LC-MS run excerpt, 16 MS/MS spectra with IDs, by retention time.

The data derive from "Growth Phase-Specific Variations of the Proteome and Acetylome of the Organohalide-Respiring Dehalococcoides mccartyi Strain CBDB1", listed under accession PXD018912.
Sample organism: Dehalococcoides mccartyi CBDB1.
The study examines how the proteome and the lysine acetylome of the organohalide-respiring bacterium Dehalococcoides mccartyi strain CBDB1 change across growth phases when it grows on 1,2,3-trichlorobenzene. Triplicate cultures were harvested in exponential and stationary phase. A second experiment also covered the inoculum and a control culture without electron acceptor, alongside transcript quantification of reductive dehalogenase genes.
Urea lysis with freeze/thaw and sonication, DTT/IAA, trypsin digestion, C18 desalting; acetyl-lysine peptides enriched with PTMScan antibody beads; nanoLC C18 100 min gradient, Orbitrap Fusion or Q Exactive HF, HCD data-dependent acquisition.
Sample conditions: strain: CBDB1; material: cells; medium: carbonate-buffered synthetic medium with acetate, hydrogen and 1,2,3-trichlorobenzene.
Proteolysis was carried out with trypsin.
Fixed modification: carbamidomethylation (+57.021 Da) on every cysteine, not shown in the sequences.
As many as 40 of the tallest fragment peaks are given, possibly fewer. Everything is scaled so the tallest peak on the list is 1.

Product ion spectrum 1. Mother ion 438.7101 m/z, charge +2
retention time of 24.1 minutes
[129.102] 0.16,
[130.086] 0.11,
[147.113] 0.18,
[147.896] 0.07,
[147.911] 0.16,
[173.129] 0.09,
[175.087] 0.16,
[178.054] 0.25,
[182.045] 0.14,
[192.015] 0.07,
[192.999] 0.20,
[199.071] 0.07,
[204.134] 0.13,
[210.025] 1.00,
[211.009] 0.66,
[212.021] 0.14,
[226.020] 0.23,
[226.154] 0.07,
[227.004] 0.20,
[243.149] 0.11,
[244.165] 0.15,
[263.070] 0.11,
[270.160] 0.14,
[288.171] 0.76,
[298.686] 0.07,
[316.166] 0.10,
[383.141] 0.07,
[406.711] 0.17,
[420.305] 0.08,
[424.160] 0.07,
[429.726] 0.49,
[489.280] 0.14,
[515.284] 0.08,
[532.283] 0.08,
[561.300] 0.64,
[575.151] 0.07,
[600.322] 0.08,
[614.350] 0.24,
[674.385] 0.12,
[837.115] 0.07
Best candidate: DM(ox)VEAAPK
Estimated confidence: 0.90
Other candidates: none found
Precursor error: -0.3 ppm; Explained intensity: 17%; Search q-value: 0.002
Assigned peaks:
147.113,y1
244.165,y2
515.284,y5
614.350,y6
263.070,b2
129.102,y1-H2O
130.086,y1-NH3
226.154,y2-H2O
199.071,b2-CH4SO
406.711,prec-CH4SO++

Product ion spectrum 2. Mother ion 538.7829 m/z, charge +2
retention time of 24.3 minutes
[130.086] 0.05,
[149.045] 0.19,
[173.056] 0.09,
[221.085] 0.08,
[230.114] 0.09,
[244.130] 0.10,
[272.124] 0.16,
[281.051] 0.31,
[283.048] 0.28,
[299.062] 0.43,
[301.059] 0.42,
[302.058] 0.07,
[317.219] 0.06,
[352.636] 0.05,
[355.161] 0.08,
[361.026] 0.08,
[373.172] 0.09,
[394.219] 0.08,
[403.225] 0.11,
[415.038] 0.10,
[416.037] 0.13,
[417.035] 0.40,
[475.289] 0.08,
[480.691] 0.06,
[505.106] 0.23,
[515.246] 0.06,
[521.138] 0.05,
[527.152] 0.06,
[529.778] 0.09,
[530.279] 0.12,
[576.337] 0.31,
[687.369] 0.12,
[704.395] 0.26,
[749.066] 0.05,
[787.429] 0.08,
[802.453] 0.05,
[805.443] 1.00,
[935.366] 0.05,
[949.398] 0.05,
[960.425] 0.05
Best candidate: DGVTQTSAGIK
Estimated confidence: 0.99
Other candidates: none found
Precursor error: +0.3 ppm; Explained intensity: 48%; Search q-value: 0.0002
Assigned peaks:
317.219,y3
475.289,y5
576.337,y6
704.395,y7
805.443,y8
403.225,y8++
173.056,b2
272.124,b3
373.172,b4
130.086,y1-NH3
687.369,y7-NH3
787.429,y8-H2O
394.219,y8-H2O++
355.161,b4-H2O
244.130,a3
529.778,prec-H2O++
230.114,TQ internal
530.279,prec-H2O++ iso1

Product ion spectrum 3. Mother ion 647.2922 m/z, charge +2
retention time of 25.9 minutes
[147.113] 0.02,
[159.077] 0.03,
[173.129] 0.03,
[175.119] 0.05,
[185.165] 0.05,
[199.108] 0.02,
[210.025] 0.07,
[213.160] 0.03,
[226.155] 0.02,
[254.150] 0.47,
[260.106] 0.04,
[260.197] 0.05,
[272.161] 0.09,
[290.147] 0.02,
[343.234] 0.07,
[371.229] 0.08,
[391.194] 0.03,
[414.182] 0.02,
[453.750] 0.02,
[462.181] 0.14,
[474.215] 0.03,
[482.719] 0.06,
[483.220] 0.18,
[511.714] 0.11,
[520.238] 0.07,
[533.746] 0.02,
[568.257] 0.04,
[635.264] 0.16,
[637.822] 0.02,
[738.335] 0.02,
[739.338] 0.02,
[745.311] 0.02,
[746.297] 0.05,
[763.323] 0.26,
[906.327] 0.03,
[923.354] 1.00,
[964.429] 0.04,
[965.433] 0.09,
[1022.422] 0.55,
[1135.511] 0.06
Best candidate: ASIVCQDETDR
Estimated confidence: 0.99
Other candidates: none found
Precursor error: +2.4 ppm; Explained intensity: 83%; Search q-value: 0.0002
Assigned peaks:
175.119,y1
290.147,y2
391.194,y3
520.238,y4
635.264,y5
763.323,y6
923.354,y7
462.181,y7++
1022.422,y8
511.714,y8++
1135.511,y9
568.257,y9++
159.077,b2
272.161,b3
371.229,b4
745.311,y6-H2O
746.297,y6-NH3
906.327,y7-NH3
254.150,b3-H2O
343.234,a4
185.165,IV-CO internal
213.160,IV internal
260.106,VC internal

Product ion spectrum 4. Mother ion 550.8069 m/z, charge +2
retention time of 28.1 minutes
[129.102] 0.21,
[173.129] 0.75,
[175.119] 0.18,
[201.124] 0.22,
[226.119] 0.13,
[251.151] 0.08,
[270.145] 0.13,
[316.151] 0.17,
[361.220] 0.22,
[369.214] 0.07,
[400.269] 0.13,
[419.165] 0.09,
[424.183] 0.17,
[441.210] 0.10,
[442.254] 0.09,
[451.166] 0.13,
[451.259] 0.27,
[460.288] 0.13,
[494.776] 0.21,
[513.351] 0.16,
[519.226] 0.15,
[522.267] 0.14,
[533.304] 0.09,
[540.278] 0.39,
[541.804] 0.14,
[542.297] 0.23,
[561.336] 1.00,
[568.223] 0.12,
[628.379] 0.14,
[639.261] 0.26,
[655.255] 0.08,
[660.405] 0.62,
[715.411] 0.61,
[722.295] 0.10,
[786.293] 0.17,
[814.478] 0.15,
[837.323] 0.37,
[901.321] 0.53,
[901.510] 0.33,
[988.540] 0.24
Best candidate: (pyro)-QSNKVTVSVR
Estimated confidence: 0.99
Other candidates: none found
Precursor error: +0.6 ppm; Explained intensity: 35%; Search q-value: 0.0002
Assigned peaks:
175.119,y1
361.220,y3
460.288,y4
561.336,y5
660.405,y6
441.210,b4
540.278,b5
424.183,b4-NH3
522.267,b5-H2O
541.804,prec-H2O++
542.297,prec-NH3++
Probable co-eluting peptide: SLDM(ox)ADM(ox)MR, 2+, precursor 551.22. Ions: b2 201.124, b3 316.151, y4 568.223, y5 639.261, y6 786.293, y7 901.321

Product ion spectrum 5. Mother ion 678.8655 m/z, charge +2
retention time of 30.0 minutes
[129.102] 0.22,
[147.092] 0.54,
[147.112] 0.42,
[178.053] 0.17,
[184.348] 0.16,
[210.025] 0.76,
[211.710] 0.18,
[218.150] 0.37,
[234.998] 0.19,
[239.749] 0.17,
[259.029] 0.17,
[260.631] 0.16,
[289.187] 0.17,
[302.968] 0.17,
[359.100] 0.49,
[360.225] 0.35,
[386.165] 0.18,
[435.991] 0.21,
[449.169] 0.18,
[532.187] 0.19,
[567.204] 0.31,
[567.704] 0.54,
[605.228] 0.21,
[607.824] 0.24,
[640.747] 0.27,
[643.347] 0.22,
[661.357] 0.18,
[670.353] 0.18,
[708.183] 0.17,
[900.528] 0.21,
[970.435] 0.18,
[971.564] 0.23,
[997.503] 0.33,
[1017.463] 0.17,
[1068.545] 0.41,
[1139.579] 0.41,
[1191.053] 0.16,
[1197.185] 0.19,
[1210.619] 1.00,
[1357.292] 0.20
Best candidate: AANEAALRAEAAAK
Estimated confidence: 0.99
Other candidates: none found
Precursor error: +0.5 ppm; Explained intensity: 44%; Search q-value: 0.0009
Assigned peaks:
147.112,y1
218.150,y2
289.187,y3
360.225,y4
900.528,y9
971.564,y10
607.824,y12++
643.347,y13++
386.165,b4
997.503,b10
1068.545,b11
1139.579,b12
1210.619,b13
129.102,y1-H2O
670.353,prec-NH3++

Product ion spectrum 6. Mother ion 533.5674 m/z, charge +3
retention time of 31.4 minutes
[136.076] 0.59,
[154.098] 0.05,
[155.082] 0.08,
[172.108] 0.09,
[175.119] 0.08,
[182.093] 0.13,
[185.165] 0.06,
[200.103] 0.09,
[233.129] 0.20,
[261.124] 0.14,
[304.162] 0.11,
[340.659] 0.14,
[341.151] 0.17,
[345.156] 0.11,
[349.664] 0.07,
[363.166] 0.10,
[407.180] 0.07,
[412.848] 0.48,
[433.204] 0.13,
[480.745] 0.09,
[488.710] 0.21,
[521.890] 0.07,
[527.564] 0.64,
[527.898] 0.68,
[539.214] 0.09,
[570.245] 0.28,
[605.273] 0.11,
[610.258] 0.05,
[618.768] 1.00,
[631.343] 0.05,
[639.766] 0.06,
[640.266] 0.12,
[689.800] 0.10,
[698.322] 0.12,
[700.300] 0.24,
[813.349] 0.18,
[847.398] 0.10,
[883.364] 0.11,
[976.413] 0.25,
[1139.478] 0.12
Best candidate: QAYPYYDQHEER
Estimated confidence: 0.99
Other candidates: none found
Precursor error: +0.4 ppm; Explained intensity: 90%; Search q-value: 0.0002
Assigned peaks:
175.119,y1
304.162,y2
433.204,y3
698.322,y5
349.664,y5++
813.349,y6
407.180,y6++
976.413,y7
488.710,y7++
1139.478,y8
570.245,y8++
618.768,y9++
412.848,y9+++
700.300,y10++
200.103,b2
363.166,b3
340.659,y5-H2O++
341.151,y5-NH3++
610.258,y9-NH3++
182.093,b2-H2O
345.156,b3-H2O
605.273,b5-H2O
883.364,b7-H2O
172.108,a2
527.564,prec-H2O+++
233.129,YP-CO internal
261.124,YP internal
539.214,PYYD internal
136.076,Y immonium
527.898,prec-H2O+++ iso1

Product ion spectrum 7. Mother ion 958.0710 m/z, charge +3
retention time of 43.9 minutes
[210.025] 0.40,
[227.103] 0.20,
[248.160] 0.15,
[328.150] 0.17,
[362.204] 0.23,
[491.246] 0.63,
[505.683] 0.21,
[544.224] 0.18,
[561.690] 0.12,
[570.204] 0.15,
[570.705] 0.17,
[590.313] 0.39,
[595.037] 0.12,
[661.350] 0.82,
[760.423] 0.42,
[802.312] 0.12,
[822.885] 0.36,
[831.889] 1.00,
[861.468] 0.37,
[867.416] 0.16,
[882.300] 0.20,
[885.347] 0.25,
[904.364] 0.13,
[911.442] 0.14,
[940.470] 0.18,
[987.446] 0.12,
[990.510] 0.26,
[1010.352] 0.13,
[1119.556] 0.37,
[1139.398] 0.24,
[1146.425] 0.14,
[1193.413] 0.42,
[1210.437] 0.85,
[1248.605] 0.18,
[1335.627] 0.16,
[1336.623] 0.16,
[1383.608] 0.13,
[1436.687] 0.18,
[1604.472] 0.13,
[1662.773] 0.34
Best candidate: M(ox)EETM(ox)NNQEAPETSEEETVAVENTK
Estimated confidence: 0.99
Other candidates: none found
Precursor error: +0.1 ppm; Explained intensity: 79%; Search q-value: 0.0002
Assigned peaks:
248.160,y2
362.204,y3
491.246,y4
590.313,y5
661.350,y6
760.423,y7
861.468,y8
990.510,y9
1119.556,y10
1248.605,y11
1335.627,y12
1436.687,y13
1662.773,y15
831.889,y15++
867.416,y16++
882.300,b7
1010.352,b8
1139.398,b9
1210.437,b10
822.885,y15-H2O++
987.446,y18-NH3++
1193.413,b10-NH3
227.103,PE internal
328.150,PET internal
544.224,PETSE internal
1336.623,y12 iso1

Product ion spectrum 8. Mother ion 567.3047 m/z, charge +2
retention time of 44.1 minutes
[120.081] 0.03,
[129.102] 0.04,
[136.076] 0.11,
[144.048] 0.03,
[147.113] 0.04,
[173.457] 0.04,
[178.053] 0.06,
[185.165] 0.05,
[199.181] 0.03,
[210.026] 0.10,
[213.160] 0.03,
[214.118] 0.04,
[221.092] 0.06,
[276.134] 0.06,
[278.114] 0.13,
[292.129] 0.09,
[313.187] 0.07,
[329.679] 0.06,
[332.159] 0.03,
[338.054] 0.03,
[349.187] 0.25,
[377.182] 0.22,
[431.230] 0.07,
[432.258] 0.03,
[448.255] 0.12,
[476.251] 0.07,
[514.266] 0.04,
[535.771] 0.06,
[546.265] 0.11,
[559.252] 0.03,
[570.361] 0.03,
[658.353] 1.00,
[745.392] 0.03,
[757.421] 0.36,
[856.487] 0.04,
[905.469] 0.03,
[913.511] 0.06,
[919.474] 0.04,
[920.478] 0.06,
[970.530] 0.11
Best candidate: YGGVVPEVASR
Estimated confidence: 0.90
Other candidates: none found
Precursor error: +6.3 ppm; Explained intensity: 70%; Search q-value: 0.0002
Assigned peaks:
432.258,y4
658.353,y6
329.679,y6++
757.421,y7
856.487,y8
913.511,y9
970.530,y10
221.092,b2
278.114,b3
377.182,b4
476.251,b5
448.255,y9-H2O++
349.187,a4
214.118,GGV internal
313.187,GGVV internal
136.076,Y immonium

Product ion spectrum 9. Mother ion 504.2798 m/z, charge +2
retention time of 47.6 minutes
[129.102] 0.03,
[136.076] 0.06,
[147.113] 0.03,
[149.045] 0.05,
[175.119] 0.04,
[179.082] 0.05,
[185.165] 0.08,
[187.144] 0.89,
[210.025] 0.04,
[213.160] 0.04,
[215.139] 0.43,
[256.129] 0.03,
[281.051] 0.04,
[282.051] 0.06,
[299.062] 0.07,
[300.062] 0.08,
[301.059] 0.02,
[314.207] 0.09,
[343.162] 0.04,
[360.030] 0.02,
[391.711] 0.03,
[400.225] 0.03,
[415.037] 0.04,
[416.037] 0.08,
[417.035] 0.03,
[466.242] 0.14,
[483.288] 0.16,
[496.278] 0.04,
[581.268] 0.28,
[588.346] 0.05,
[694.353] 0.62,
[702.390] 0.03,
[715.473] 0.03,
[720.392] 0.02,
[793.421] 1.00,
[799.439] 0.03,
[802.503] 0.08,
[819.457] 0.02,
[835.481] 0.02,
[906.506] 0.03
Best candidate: TLVLDYQR
Estimated confidence: 0.99
Other candidates: none found
Precursor error: +0.3 ppm; Explained intensity: 75%; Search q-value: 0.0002
Assigned peaks:
175.119,y1
466.242,y3
581.268,y4
694.353,y5
793.421,y6
906.506,y7
215.139,b2
314.207,b3
187.144,a2
185.165,LV-CO internal
213.160,LV internal
136.076,Y immonium

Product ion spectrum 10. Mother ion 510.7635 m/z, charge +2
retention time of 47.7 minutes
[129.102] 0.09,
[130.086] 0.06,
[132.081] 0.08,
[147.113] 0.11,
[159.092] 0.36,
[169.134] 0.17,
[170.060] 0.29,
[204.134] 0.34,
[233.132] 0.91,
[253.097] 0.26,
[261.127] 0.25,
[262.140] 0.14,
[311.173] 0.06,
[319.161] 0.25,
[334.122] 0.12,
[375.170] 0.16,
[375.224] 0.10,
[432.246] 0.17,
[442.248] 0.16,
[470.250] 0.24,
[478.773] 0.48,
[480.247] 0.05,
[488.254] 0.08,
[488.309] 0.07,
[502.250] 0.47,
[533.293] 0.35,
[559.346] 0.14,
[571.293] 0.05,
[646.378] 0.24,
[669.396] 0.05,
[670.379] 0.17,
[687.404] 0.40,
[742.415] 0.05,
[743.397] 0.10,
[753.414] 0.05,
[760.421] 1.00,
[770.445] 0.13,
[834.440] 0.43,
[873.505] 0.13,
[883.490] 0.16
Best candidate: WM(ox)QALLDK
Estimated confidence: 0.99
Other candidates: none found
Precursor error: +1.4 ppm; Explained intensity: 32%; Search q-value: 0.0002
Assigned peaks:
147.113,y1
262.140,y2
375.224,y3
488.309,y4
559.346,y5
687.404,y6
834.440,y7
334.122,b2
129.102,y1-H2O
130.086,y1-NH3
669.396,y6-H2O
670.379,y6-NH3
770.445,y7-CH4SO
502.250,prec-NH3++
159.092,W immonium
Probable co-eluting peptide: M(ox)INLTIDGK, 2+, precursor 510.77. Ions: y2 204.134, b2 261.127, y3 319.161, b3 375.170, y4 432.246, b4 488.254, y5 533.293, y6 646.378, y7 760.421, y8 873.505

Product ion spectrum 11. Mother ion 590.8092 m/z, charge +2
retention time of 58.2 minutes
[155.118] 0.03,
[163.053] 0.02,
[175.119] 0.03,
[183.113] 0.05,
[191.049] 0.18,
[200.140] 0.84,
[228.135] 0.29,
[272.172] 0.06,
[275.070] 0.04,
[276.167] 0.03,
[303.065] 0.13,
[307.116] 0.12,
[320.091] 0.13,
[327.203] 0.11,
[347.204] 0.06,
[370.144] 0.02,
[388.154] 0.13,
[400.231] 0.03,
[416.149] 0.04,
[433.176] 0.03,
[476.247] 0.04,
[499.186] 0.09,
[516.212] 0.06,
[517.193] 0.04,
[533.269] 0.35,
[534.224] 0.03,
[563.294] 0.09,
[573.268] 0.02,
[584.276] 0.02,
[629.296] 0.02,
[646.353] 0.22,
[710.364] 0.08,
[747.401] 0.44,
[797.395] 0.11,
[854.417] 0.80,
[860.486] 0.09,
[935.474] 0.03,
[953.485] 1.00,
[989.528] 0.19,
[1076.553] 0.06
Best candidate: NIVGSFYQPR
Estimated confidence: 0.99
Other candidates: none found
Precursor error: +0.2 ppm; Explained intensity: 56%; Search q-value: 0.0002
Assigned peaks:
175.119,y1
272.172,y2
400.231,y3
563.294,y4
710.364,y5
797.395,y6
854.417,y7
953.485,y8
228.135,b2
327.203,b3
935.474,y8-H2O
200.140,a2

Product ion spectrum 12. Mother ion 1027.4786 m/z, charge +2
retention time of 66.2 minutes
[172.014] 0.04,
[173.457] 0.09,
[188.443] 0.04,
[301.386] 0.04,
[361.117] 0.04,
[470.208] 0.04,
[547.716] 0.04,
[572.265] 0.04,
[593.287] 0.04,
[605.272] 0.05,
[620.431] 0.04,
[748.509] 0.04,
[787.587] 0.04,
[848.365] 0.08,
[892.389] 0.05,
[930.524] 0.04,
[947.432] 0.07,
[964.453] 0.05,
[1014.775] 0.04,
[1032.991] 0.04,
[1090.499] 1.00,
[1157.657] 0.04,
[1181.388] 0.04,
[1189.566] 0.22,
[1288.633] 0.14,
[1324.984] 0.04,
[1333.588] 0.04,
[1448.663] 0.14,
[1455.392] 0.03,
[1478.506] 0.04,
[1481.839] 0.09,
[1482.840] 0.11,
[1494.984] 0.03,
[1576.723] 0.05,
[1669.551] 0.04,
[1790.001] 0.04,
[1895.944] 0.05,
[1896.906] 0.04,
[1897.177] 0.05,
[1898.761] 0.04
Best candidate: ISNYQCVVPTTWNCSPK
Estimated confidence: 0.90
Other candidates: none found
Precursor error: +1.4 ppm; Explained intensity: 58%; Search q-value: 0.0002
Assigned peaks:
605.272,y5
892.389,y7
1090.499,y9
1189.566,y10
1288.633,y11
1448.663,y12
1576.723,y13
964.453,b8
848.365,b7-NH3
947.432,b8-NH3

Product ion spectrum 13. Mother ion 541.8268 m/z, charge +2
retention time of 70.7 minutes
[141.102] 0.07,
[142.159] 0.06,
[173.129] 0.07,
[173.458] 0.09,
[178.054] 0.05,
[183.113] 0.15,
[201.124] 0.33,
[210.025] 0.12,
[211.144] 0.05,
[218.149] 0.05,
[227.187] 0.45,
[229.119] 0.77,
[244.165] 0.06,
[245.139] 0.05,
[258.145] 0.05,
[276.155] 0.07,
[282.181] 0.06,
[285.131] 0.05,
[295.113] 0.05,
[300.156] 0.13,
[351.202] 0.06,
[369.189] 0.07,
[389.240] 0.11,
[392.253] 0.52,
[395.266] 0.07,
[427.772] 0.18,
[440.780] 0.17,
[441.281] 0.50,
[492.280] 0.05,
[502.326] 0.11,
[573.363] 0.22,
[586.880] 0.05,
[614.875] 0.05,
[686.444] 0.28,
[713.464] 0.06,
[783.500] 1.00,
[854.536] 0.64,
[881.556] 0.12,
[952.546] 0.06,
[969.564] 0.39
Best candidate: LDAPLAIIEK
Estimated confidence: 0.99
Other candidates: none found
Precursor error: +0.7 ppm; Explained intensity: 67%; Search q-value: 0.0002
Assigned peaks:
276.155,y2
389.240,y3
502.326,y4
573.363,y5
686.444,y6
783.500,y7
392.253,y7++
854.536,y8
427.772,y8++
969.564,y9
229.119,b2
300.156,b3
258.145,y2-H2O
492.280,b5-H2O
201.124,a2
211.144,PL internal
282.181,APL internal
395.266,PLAI internal

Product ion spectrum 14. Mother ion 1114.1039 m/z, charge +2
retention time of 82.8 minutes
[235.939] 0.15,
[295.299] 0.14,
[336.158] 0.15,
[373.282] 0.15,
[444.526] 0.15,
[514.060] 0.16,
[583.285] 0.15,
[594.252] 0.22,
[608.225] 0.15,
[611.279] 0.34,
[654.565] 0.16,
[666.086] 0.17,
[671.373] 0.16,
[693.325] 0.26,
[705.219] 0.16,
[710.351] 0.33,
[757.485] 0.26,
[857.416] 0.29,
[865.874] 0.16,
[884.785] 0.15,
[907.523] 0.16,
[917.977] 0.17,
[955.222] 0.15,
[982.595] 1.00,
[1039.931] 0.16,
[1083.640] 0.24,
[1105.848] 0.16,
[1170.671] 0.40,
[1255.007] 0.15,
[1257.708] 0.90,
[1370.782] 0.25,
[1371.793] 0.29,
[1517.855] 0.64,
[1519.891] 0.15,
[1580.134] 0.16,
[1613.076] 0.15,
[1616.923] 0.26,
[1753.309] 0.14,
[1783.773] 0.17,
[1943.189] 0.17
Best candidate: GQNPDVVFISSTPQPTSVIIK
Estimated confidence: 0.90
Other candidates: none found
Precursor error: +1.6 ppm; Explained intensity: 63%; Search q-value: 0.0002
Assigned peaks:
373.282,y3
757.485,y7
982.595,y9
1083.640,y10
1170.671,y11
1257.708,y12
1370.782,y13
1517.855,y14
1616.923,y15
611.279,b6
710.351,b7
857.416,b8
594.252,b6-NH3
693.325,b7-NH3
583.285,a6
671.373,PDVVFI internal
1371.793,y13 iso1

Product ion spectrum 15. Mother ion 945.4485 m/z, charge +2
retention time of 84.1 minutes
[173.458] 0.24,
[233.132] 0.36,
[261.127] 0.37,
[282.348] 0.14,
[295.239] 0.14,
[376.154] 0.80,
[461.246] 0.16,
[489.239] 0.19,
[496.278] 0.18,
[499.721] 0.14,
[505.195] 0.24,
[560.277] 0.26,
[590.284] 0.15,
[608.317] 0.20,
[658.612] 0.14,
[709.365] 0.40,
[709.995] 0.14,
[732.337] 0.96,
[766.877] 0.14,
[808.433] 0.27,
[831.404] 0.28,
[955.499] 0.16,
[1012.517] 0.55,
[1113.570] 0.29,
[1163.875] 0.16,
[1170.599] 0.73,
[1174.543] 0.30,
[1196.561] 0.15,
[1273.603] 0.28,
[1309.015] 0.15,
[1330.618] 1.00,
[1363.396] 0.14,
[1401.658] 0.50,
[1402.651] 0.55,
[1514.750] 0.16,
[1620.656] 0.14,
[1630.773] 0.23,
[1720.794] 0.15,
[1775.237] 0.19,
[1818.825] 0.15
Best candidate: M(ox)LDLACGTGFVTFNTAR
Estimated confidence: 0.99
Other candidates: none found
Precursor error: +0.7 ppm; Explained intensity: 60%; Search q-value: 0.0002
Assigned peaks:
461.246,y4
608.317,y5
709.365,y6
808.433,y7
955.499,y8
1012.517,y9
1113.570,y10
1170.599,y11
1330.618,y12
1401.658,y13
1514.750,y14
261.127,b2
376.154,b3
489.239,b4
560.277,b5
496.278,b5-CH4SO
233.132,a2
1402.651,y13 iso1

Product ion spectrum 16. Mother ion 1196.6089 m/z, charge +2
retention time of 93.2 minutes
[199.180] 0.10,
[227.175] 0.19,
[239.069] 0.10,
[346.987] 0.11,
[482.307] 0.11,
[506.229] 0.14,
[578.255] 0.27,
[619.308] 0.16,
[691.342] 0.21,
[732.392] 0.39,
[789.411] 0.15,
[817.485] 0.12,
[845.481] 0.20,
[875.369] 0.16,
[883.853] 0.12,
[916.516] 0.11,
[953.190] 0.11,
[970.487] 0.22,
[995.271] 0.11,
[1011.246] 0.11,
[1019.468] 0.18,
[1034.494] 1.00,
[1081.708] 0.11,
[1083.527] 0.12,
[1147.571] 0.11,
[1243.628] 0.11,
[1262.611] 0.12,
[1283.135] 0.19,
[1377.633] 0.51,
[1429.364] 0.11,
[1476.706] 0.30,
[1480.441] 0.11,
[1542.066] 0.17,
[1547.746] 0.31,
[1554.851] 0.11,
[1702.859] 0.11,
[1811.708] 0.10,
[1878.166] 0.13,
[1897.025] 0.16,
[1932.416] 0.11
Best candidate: LIIGGYDIAVDDIPM(ox)VLNSSDR
Estimated confidence: 0.90
Other candidates: none found
Precursor error: +1.7 ppm; Explained intensity: 55%; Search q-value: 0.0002
Assigned peaks:
578.255,y5
691.342,y6
1034.494,y9
1147.571,y10
1262.611,y11
1377.633,y12
1476.706,y13
1547.746,y14
1083.527,y20++
227.175,b2
732.392,b7
845.481,b8
916.516,b9
199.180,a2
817.485,a8